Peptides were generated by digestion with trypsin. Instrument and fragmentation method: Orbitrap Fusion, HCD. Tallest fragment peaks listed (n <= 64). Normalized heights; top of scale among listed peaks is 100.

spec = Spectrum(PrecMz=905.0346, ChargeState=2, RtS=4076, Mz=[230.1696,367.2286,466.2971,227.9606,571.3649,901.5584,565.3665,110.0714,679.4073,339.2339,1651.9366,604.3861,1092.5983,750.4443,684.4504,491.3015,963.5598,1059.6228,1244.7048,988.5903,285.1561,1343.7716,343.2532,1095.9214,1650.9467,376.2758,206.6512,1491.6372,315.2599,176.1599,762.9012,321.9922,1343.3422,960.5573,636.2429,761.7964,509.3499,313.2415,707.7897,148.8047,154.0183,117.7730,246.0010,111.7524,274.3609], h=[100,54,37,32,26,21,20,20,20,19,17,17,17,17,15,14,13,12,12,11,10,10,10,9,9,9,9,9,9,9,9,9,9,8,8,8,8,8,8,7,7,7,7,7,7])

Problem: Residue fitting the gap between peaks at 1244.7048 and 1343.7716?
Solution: The spacing comes out at 99.0668. That corresponds to valine (V), residue mass 99.0684.

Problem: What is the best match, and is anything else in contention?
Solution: [TMT6plex]-HVVNAVNEILK[TMT6plex]D, almost certain

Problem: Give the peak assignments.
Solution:
* 491.3015 = y(2) +K[TMT6plex]D
* 604.3861 = y(3) +L
* 960.5573 = y(6) +NEI
* 1059.6228 = y(7) +V
* 1244.7048 = y(9) +NA
* 1343.7716 = y(10) +V
* 367.2286 = b(1) +[TMT6plex]-H
* 466.2971 = b(2) +V
* 565.3665 = b(3) +V
* 679.4073 = b(4) +N
* 750.4443 = b(5) +A
* 963.5598 = b(7) +VN
* 1092.5983 = b(8) +E
* 339.2339 = a(1)
* 285.1561 = int(VNA)
* 110.0714 = imm(H)
* 230.1696 = cleaved tag

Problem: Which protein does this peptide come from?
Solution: transketolase (Tkt, Q9VHN7), residues 615 to 626.

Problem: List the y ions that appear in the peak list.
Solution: y2, y3, y6, y7, y9 and y10.

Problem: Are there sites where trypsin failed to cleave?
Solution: 1 skipped, after K11.

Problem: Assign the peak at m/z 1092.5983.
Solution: m/z 1092.5983 is due to b(8), that is, the first 8 residues (HVVNAVNE), charge 1+.